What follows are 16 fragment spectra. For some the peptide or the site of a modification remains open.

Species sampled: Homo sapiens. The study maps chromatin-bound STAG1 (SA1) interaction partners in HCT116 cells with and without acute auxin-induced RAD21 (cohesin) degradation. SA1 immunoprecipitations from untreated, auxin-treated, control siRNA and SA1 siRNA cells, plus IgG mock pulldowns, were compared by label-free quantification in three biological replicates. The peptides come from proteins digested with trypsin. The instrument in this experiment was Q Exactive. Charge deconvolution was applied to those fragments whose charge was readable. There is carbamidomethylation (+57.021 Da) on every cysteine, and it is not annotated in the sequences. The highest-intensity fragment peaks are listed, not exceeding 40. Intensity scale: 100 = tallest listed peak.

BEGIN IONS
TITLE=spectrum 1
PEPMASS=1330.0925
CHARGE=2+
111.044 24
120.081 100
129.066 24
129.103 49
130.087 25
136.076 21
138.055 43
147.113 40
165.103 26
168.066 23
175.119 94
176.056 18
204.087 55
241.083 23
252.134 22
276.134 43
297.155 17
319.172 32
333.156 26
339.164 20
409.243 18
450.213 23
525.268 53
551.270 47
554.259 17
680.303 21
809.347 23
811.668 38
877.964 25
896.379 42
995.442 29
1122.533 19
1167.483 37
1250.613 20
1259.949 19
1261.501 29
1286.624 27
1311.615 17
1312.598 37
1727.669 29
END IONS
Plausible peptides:
  FQGASNLTLSETQN(+0.98)GDVSEETMGSR (confidence 0.85)
  FQGASN(+0.98)LTLSETQNGDVSEETMGSR (confidence 0.10)
Interpreted peaks (best match):
ion	m/z
Imm-F	120.08
int GA	129.07
y1	175.12
b2	276.13
y3	319.17
b3	333.16
y4	450.21
y6	680.30
y7	809.35
y8	896.38
y9	995.44

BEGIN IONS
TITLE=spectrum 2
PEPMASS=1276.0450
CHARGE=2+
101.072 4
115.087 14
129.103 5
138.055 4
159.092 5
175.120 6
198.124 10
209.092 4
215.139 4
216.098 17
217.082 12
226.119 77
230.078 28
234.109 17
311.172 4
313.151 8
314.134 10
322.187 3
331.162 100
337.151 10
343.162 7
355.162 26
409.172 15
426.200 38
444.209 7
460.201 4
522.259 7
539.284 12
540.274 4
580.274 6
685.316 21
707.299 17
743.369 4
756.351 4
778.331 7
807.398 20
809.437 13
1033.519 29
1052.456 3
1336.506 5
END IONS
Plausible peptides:
  DNLTLWTADNAGEEGGEAPQEPQS with a sodium ion in place of a proton (+21.982 Da); the site is not settled (confidence 0.40)
Interpreted peaks:
ion	m/z
Imm-Q	101.07
Imm-W	159.09
int PQ-CO	198.12
int LT	215.14
y2-H2O	216.10
y2-NH3	217.08
int PQ	226.12
b2	230.08
y2	234.11
y3-H2O	313.15
y3-NH3	314.13
y3	331.16
int PQE-H2O	337.15
b3	343.16
int PQE	355.16
b4-H2O	426.20
b4	444.21
y4	460.20
b5-H2O	539.28
b5-NH3	540.27
int PQEPQ	580.27
y6	685.32
b6	743.37
y7	756.35

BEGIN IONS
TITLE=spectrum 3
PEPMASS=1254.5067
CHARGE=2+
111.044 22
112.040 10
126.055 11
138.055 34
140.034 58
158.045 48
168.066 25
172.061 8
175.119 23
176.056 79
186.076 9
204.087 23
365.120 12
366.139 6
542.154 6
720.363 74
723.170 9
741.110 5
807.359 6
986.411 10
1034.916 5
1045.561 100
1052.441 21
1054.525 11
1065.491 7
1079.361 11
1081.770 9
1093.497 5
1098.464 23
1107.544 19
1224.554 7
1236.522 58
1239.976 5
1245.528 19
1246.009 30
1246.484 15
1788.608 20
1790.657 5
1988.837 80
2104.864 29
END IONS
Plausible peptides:
  GTMDDISQEEGSSQGEDSVSGSQR + a sodium ion in place of a proton (+21.982 Da) (site open) (confidence 0.40)
Interpreted peaks:
ion	m/z
y1	175.12
y7	720.36
y19-NH3++	986.41
y20++	1052.44
y19	1988.84

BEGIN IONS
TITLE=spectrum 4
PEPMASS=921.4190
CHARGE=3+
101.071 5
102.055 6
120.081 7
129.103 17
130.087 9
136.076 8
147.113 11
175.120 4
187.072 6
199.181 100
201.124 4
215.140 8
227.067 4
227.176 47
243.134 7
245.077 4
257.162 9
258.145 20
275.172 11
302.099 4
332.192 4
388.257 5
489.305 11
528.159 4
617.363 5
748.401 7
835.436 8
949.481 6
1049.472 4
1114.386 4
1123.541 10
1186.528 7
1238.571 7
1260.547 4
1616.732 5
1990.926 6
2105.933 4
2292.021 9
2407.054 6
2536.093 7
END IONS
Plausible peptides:
  LLEDGEDFNLGDALDSSNSMQTIQK plus a sodium ion in place of a proton (+21.982 Da), site not determined (confidence 0.90)
Interpreted peaks:
ion	m/z
Imm-Q	101.07
Imm-E	102.06
Imm-F	120.08
y1-H2O	129.10
y1-NH3	130.09
y1	147.11
int GE	187.07
a2	199.18
int TI	215.14
int ED-H2O	227.07
b2	227.18
int LE	243.13
int ED	245.08
y2-H2O	257.16
y2-NH3	258.15
y2	275.17
int EDG	302.10
y3	388.26
y4	489.31
y5	617.36
y6	748.40
y7	835.44
y8	949.48
y10	1123.54
b11-NH3	1186.53
y11	1260.55
y15	1616.73
y18	1990.93
y19	2105.93
y21	2292.02
y22	2407.05
y23	2536.09

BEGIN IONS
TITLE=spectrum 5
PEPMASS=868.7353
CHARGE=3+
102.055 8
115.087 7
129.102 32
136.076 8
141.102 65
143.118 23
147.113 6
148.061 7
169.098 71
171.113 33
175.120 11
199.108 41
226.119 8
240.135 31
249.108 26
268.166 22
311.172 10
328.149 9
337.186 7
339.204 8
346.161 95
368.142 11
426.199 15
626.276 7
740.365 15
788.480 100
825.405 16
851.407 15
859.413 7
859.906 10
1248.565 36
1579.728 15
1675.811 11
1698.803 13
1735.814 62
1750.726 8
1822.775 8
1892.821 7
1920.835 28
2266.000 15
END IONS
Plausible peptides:
  VAPAPAAADAEVEQTDAESKDAVPTE + a sodium ion in place of a proton (+21.982 Da) (site open) (confidence 0.40)
Interpreted peaks:
ion	m/z
Imm-E	102.06
a2	143.12
y1	148.06
b2	171.11
int APA	240.14
y2	249.11
b3	268.17
int APAA	311.17
y3-H2O	328.15
int APAP	337.19
b4	339.20
y3	346.16
int PAAAD	426.20
y22	2266.00

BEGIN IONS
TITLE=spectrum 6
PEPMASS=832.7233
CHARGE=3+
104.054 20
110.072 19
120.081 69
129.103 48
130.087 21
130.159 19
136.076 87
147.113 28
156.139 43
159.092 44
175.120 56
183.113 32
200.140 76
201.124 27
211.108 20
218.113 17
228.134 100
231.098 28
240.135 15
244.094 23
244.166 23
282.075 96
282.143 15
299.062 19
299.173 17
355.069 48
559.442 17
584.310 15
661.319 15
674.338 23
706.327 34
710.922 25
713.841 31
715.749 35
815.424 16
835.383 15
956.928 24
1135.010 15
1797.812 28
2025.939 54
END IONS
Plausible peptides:
  GGIACECRPGFELTKNQRDCK (confidence 0.30)
  INNEIDQLMNQMQQIETQQR + a sodium ion in place of a proton (+21.982 Da) (site open) (confidence 0.10)
Interpreted peaks (best match):
ion	m/z
Imm-F	120.08
y1-H2O	129.10
y1-NH3	130.09
y1	147.11
a3	200.14
b3	228.13
b4	299.17
y5	706.33
y18++	1135.01

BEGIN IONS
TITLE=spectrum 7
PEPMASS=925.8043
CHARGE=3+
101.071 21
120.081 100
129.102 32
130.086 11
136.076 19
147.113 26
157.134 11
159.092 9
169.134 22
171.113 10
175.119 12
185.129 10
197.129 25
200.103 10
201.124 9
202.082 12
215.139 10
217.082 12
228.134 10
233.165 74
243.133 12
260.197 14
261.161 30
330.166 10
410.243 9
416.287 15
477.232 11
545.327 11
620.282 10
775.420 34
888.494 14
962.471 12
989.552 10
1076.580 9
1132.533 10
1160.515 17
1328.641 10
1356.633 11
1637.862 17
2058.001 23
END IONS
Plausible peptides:
  IFTDLQSEGFPVIETSTLTEEGVIK + a sodium ion in place of a proton (+21.982 Da) (site open) (confidence 0.90)
Interpreted peaks:
ion	m/z
Imm-Q	101.07
Imm-F	120.08
y1-H2O	129.10
y1-NH3	130.09
y1	147.11
int PV-CO	169.13
int PV	197.13
int TL	215.14
int TD	217.08
a2	233.17
y2	260.20
b2	261.16
int TDL	330.17
y4	416.29
b4	477.23
y5	545.33
y7	775.42
y8	888.49
y9	989.55
y10	1076.58
y12	1328.64
y15	1637.86
y19	2058.00

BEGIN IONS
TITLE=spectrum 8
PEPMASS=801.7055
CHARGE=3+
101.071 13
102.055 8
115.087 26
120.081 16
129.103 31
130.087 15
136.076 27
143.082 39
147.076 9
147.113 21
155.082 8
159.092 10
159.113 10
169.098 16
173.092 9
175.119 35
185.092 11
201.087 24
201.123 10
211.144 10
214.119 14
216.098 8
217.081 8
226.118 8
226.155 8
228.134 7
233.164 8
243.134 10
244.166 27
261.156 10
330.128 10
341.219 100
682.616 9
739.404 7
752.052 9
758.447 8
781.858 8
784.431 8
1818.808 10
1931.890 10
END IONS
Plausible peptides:
  AAAEELQEAAGAGDGATENGVQPPK and a sodium ion in place of a proton (+21.982 Da), position not fixed by the fragments (confidence 0.40)
Interpreted peaks:
ion	m/z
Imm-Q	101.07
Imm-E	102.06
a2	115.09
y1-H2O	129.10
y1-NH3	130.09
b2	143.08
y1	147.11
int AT-H2O	155.08
int AT	173.09
int AE	201.09
b3	214.12
int QP	226.12
y2-H2O	226.16
int VQ	228.13
int EL	243.13
y2	244.17
int AEE	330.13
y3	341.22
y7	739.40
y19	1818.81
y20	1931.89

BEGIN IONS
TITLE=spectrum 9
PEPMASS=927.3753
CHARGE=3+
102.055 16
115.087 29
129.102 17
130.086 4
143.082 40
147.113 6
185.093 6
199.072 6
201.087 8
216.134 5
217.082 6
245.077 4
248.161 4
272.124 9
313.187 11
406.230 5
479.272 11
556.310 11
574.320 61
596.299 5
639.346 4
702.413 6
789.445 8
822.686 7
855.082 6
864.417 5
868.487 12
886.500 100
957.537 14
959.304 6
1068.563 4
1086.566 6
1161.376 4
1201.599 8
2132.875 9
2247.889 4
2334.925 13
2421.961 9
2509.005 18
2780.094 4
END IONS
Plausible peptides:
  AAESSSDSSDSDSSEDDEAPSKPAGTTK with a sodium ion in place of a proton (+21.982 Da); the site is not settled (confidence 0.90)
Interpreted peaks:
ion	m/z
Imm-E	102.06
a2	115.09
y1-H2O	129.10
y1-NH3	130.09
b2	143.08
y1	147.11
int PS	185.09
int ES-H2O	199.07
int AE	201.09
int SK	216.13
int ES	217.08
int ED	245.08
y2	248.16
b3	272.12
int PSK	313.19
y4	406.23
y10++	479.27
y6-H2O	556.31
y6	574.32
y7	702.41
y8	789.45
y9-H2O	868.49
y9	886.50
y10	957.54
y11-H2O	1068.56
b12	1161.38
y12	1201.60
y21	2132.88
y22	2247.89
y23	2334.93
y24	2421.96
y25	2509.01

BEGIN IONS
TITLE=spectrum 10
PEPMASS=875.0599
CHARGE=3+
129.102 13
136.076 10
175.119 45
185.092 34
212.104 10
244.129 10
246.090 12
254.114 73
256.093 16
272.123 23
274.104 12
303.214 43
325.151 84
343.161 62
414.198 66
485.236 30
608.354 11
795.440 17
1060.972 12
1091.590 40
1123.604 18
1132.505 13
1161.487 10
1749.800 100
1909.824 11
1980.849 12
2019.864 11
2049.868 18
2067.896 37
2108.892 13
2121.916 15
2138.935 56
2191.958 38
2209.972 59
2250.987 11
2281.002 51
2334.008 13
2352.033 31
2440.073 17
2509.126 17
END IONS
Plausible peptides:
  AASAAAASAAAASAASGSPGPGEGS(+79.97)AGGEKR (confidence 0.15)
  AASAAAASAAAASAASGS(+79.97)PGPGEGSAGGEKR (confidence 0.10)
Interpreted peaks (best match):
ion	m/z
y1	175.12
b3-H2O	212.10
y2	303.21
b28	2191.96

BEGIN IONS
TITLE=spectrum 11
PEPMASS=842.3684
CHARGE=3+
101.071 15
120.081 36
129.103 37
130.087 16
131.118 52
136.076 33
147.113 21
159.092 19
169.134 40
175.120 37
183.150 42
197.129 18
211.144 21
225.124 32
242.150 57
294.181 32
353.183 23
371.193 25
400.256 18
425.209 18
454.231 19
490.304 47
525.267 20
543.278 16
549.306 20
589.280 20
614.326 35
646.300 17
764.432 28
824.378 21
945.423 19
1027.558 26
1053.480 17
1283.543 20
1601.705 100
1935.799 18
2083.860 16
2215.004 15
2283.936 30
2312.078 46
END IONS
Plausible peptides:
  LQEALDAEMLEDEAGGGGAGPGGACK and a sodium ion in place of a proton (+21.982 Da), position not fixed by the fragments (confidence 0.40)
Interpreted peaks:
ion	m/z
Imm-Q	101.07
y1-H2O	129.10
y1-NH3	130.09
y1	147.11
b2-NH3	225.12
b2	242.15
b3-H2O	353.18
b3	371.19
y6	589.28
y7	646.30
y12	945.42
y22	2083.86
y24	2283.94

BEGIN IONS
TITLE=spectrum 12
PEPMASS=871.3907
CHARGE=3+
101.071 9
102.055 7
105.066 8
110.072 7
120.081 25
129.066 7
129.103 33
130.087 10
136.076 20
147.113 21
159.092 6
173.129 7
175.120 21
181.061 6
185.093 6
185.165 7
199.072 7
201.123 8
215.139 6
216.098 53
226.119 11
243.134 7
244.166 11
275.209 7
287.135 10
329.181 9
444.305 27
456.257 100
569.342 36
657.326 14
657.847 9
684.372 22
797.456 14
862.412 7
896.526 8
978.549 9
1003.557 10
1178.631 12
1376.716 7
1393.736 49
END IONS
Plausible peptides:
  SQLEDMNEEFEDTM(+15.99)VIDLPPSR at M+1 (confidence 0.60)
  SQLEDM(+15.99)NEEFEDTMVIDLPPSR at M+1 (confidence 0.30)
Interpreted peaks (best match):
ion	m/z
Imm-Q	101.07
Imm-E	102.06
Imm-F	120.08
y1	175.12
int PS	185.09
b2-NH3	199.07
int LE-CO	215.14
b2	216.10
int LE	243.13
b3	329.18
y4	456.26
y5	569.34
y6	684.37
y7	797.46
y8	896.53

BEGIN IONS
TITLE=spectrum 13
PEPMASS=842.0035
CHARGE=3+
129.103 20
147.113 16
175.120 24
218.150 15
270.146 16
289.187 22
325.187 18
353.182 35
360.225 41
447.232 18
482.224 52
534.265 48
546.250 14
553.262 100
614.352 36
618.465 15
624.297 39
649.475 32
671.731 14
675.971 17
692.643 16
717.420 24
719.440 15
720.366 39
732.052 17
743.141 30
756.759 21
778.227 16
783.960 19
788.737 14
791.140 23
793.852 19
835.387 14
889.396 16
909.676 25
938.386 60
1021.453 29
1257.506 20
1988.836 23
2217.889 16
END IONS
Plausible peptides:
  GTM(+15.99)DDISQEEGSSQGEDSVSGSQR with a sodium ion in place of a proton (+21.982 Da); the site is not settled (confidence 0.40)
Interpreted peaks:
ion	m/z
y1	175.12
y4	447.23
y5	534.27
y7	720.37
y8	835.39
y18++	938.39
y10	1021.45
y19	1988.84

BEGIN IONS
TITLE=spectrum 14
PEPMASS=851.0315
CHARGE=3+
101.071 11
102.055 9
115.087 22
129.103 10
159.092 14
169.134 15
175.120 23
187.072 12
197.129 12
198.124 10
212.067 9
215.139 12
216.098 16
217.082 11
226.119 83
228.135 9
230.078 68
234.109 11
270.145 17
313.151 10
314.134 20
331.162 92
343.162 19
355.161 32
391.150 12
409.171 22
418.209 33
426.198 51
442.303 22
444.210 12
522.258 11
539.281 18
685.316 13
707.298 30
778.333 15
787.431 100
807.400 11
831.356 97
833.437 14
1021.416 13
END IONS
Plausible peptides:
  DNLTLWTADNAGEEGGEAPQEPQS with a sodium ion in place of a proton (+21.982 Da); the site is not settled (confidence 0.40)
Interpreted peaks:
ion	m/z
Imm-Q	101.07
Imm-E	102.06
Imm-W	159.09
b2-H2O	212.07
y2-H2O	216.10
y2-NH3	217.08
b2	230.08
y2	234.11
y3-H2O	313.15
y3-NH3	314.13
y3	331.16
b3	343.16
int PQE	355.16
b4-H2O	426.20
b4	444.21
b5-H2O	539.28
y6	685.32
y10	1021.42

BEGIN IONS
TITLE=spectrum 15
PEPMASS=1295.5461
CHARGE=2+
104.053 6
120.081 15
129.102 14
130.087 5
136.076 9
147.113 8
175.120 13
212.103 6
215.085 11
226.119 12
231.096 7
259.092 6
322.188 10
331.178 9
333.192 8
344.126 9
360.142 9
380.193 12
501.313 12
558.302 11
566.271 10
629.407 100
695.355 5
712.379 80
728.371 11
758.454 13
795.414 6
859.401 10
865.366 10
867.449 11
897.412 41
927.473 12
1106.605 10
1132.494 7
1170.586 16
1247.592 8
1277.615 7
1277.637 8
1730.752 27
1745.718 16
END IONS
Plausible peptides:
  MTEEFDEDSGDYPLTM(+15.99)PGPQWK at M+1 (confidence 0.90)
Interpreted peaks:
ion	m/z
Imm-M	104.05
Imm-F	120.08
y1-H2O	129.10
y1-NH3	130.09
Imm-Y	136.08
y1	147.11
b2-H2O	215.09
y2	333.19
b3-H2O	344.13
int TEE	360.14
int PGPQ	380.19
y4	558.30
int PGPQW	566.27
y6-NH3	695.36
y6	712.38
y7-CH4SO	795.41
y7	859.40
y10-CH4SO	1106.61
y10	1170.59

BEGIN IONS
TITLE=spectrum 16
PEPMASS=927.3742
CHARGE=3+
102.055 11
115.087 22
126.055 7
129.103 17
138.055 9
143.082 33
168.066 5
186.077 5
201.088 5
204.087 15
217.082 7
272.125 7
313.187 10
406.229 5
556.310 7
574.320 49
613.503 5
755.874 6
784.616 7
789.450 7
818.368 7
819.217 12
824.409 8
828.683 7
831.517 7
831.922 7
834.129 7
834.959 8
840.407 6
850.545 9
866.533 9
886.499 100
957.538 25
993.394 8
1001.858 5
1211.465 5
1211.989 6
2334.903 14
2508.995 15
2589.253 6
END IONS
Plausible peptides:
  AAESSSDSSDSDSSEDDEAPSKPAGTTK and a sodium ion in place of a proton (+21.982 Da), position not fixed by the fragments (confidence 0.40)
Interpreted peaks:
ion	m/z
Imm-E	102.06
a2	115.09
y1-H2O	129.10
b2	143.08
int AE	201.09
int ES	217.08
b3	272.13
int PSK	313.19
y4	406.23
y6-H2O	556.31
y6	574.32
y8	789.45
y9	886.50
y10	957.54
y25	2509.00